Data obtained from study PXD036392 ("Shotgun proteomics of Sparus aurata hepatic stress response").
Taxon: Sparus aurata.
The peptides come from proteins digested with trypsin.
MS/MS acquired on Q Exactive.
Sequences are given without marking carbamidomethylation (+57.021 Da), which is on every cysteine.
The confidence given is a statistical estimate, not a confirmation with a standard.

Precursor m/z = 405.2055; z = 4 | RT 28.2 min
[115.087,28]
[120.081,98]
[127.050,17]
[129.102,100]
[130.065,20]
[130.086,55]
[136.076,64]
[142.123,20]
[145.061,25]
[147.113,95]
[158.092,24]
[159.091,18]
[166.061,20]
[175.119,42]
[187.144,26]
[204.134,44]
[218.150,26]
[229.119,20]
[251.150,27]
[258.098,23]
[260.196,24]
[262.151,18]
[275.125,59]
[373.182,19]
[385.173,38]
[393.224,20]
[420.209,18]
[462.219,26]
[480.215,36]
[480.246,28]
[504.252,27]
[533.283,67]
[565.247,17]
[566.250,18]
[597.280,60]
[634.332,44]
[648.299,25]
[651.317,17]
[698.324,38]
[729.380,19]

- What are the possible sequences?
  HHQVNIHTFNQSR
Confidence in the match: 99%

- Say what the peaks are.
  175.119 y1; 262.151 y2; 504.252 y4; 651.317 y5; 275.125 b2; 729.380 b6; 158.092 y1-NH3; 373.182 y3-NH3; 385.173 b3-H2O; 120.081 imm F